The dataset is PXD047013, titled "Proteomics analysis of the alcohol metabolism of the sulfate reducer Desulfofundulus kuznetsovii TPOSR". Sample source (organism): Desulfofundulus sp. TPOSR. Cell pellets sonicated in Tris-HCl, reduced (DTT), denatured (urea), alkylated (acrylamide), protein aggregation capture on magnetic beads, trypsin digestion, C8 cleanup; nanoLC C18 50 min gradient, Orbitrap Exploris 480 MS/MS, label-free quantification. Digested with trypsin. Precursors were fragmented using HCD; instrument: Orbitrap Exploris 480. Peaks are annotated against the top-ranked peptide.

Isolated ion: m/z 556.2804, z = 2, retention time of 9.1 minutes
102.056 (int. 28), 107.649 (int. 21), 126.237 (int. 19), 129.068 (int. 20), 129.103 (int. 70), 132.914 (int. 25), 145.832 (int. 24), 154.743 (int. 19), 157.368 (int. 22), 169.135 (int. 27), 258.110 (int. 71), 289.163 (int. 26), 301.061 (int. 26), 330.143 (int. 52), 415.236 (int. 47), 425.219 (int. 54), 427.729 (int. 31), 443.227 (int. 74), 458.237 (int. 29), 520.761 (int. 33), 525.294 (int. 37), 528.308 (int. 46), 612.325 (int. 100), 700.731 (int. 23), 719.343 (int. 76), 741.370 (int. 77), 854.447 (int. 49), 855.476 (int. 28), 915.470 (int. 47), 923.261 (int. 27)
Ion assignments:
y2 +NR: 289.163
y4 +HV: 525.294
y5 +S: 612.325
y6 +E: 741.370
y7 +L: 854.447
y7²⁺: 427.729
y9²⁺ +GE: 520.761
b2 +AG: 129.068
b3 +E: 258.110
immonium E: 102.056
Match: AGELESHVNR
Probability: 0.99
Runners-up: none close
PTMs: none | Molecular formula: C45H74N16O17 | Error: +4.0 ppm | Bond coverage: 7 of 9 | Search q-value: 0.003 | Protein: Methyl-accepting chemotaxis protein (SAMN02745219_00141, A0A1M6AH07) | Residues: 614-623 | Measured neutral mass: 1110.546 Da | Peptide ends: one end was not made by the enzyme | Order not shown by the fragments: H7-V8, N9-R10